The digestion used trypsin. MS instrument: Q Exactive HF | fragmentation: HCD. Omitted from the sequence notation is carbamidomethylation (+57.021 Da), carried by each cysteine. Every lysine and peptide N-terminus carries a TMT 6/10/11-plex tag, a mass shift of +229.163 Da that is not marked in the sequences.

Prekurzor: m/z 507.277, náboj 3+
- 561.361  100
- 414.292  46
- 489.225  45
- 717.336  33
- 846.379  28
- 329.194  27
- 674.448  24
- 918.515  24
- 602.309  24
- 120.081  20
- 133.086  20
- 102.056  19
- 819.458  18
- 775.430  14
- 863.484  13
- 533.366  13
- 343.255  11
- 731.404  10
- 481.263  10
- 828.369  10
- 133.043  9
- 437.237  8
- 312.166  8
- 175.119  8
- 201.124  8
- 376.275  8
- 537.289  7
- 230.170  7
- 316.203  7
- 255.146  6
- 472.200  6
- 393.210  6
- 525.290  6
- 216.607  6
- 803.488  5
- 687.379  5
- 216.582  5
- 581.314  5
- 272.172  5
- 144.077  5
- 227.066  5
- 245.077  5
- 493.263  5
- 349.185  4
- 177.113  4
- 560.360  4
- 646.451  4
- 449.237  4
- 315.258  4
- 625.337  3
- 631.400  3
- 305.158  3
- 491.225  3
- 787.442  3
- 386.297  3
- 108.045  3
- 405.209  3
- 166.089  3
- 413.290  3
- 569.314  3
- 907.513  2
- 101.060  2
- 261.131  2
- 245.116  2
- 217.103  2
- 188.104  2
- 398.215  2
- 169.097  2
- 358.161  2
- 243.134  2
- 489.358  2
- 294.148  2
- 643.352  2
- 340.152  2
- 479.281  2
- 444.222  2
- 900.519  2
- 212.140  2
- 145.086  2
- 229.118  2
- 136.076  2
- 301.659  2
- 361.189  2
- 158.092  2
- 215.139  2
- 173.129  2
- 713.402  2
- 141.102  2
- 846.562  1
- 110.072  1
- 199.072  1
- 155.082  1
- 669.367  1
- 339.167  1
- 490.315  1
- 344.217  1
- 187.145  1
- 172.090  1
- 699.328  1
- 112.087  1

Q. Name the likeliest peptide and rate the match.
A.
#1 LAFIEDLCGPR (confidence 0.99)

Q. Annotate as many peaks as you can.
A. 102.056 (imm E) | 112.087 (imm R-NH3) | 120.081 (imm F) | 133.043 (imm C(cam)) | 155.082 (int(GP)) | 158.092 (y1-NH3) | 175.119 (y1) | 201.124 (int(DL-CO)) | 215.139 (int(IE-CO)) | 227.066 (int(ED-H2O)) | 229.118 (int(DL)) | 230.170 (cleaved tag) | 243.134 (int(IE)) | 245.077 (int(ED)) | 245.116 (y4^2) | 255.146 (y2-NH3) | 272.172 (y2) | 301.659 (y5^2) | 312.166 (y3-NH3) | 315.258 (a1) | 329.194 (y3) | 340.152 (int(IED-H2O)) | 343.255 (b1) | 358.161 (int(IED)) | 386.297 (a2) | 414.292 (b2) | 472.200 (y4-NH3) | 489.225 (y4) | 533.366 (a3) | 561.361 (b3) | 602.309 (y5) | 646.451 (a4) | 674.448 (b4) | 699.328 (y6-H2O) | 717.336 (y6) | 803.488 (b5) | 828.369 (y7-H2O) | 846.379 (y7) | 918.515 (b6)

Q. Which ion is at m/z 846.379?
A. The ion observed at m/z 846.379 is y7. It represents the last 7 residues (EDLCGPR), charge 1+.

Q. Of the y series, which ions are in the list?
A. y1, y2, y3, y4, y5, y6 and y7.

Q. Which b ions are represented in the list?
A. b1, b2, b3, b4, b5 and b6.

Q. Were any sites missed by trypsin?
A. The peptide contains none.